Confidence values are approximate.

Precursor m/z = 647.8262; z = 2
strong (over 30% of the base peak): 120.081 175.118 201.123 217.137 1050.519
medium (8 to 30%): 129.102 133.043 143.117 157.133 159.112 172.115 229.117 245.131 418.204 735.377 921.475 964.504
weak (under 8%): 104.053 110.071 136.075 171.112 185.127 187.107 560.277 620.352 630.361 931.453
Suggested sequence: MIESVDNFLAR
Confidence: confident, 99%
Runners-up: n/a
Elemental formula: C56H91N15O18S; Share of listed intensity explained: 70%; Bonds covered: 5 of 10; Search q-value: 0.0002; Source protein: Glutamate dehydrogenase (gdhA, Q88Q23)
Ion assignments:
217.137	a2
1050.519	y9
175.118	y1
120.081	immonium F
921.475	y8
159.112	internal SV-28
245.131	b2
735.377	y6
157.133	internal LA-28
104.053	immonium M
560.277	b5
620.352	y5
187.107	internal SV
185.127	internal LA

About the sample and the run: The analysed material came from Pseudomonas putida KT2440. Experimental condition: strain: PaW85 (KT2440 isogenic); material: whole cells; genotype: wild type; medium: M9 glucose + casamino acids; time: mid-log phase. For digestion, trypsin was used. The mass spectrometer used for acquisition was LTQ Orbitrap XL.